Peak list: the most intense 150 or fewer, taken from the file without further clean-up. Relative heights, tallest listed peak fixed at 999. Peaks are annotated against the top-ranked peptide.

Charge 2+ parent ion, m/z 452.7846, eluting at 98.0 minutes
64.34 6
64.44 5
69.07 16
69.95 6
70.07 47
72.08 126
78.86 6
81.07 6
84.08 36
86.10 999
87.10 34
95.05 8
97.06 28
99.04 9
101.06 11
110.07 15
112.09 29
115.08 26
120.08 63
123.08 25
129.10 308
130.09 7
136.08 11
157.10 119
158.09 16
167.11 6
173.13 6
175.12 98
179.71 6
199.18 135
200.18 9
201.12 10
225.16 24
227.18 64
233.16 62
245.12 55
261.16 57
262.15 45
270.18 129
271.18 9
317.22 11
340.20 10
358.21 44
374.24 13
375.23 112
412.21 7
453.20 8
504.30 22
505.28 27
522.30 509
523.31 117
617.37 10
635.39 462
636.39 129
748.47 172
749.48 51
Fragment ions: y1 +R (175.12), y2 +S (262.15), y3 +L (375.23), y4 +F (522.30), y5 +L (635.39), y6 +I (748.47), b2 +GV (157.10), b3 +I (270.18), y1-NH3 (158.09), y2-NH3 (245.12), y3-NH3 (358.21), y4-H2O (504.30), y4-NH3 (505.28), a2 (129.10), internal LS-CO (173.13), internal IL-CO (199.18), internal LS (201.12), internal IL (227.18), internal LF-CO (233.16), internal LF (261.16), internal ILF (374.24), immonium V (72.08), immonium L/I (86.10), immonium R-NH3 (112.09), immonium F (120.08), immonium L/I isotope (87.10), internal IL-CO isotope (200.18), y4 isotope (523.31), y5 isotope (636.39), y6 isotope (749.48)
Leading candidate: GVILFLSR [0.99]
Error: +0.5 ppm
Matched intensity: 92%
Cleavages seen: 6 of 7
Order not shown by the fragments: G1-V2

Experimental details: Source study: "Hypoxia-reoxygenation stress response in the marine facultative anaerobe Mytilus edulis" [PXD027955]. Sample from Mytilus edulis. For digestion, trypsin was used. Acquisition instrument: Q Exactive.